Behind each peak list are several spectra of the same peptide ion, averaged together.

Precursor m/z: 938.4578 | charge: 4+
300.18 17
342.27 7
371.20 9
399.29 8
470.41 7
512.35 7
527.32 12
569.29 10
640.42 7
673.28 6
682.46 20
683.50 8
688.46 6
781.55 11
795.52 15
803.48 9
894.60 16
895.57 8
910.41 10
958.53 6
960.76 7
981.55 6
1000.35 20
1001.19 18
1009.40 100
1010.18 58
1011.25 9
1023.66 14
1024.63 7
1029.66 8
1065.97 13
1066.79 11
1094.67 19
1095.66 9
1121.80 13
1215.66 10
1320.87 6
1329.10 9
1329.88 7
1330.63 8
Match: IPEDQVLVEAPSDVQLPPEHNLN(deam)GEASSLNGHTDK (confidence 80%); else IPEDQVLVEAPSDVQLPPEHN(deam)LNGEASSLNGHTDK (confidence 5%); else IPEDQVLVEAPSDVQLPPEHNLNGEASSLN(deam)GHTDK (confidence 5%)
Ion assignments (first sequence): 512.35 -> b_9++, 682.46 -> b_6+, 683.50 -> b_6+ 13C, 795.52 -> b_7+, 894.60 -> b_8+, 895.57 -> b_8+ 13C, 910.41 -> y_26+++, 958.53 -> y_9+, 1009.40 -> y_19++, 1023.66 -> b_9+, 1024.63 -> b_9+ 13C, 1029.66 -> y_10+, 1065.97 -> y_20++, 1094.67 -> b_10+, 1095.66 -> b_10+ 13C, 1215.66 -> y_12+, 1329.10 -> y_25++, 1330.63 -> y_13+

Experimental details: This one is from Zea mays. Which fragmentation method? HCD. Fragment tolerance: 0.5 m/z.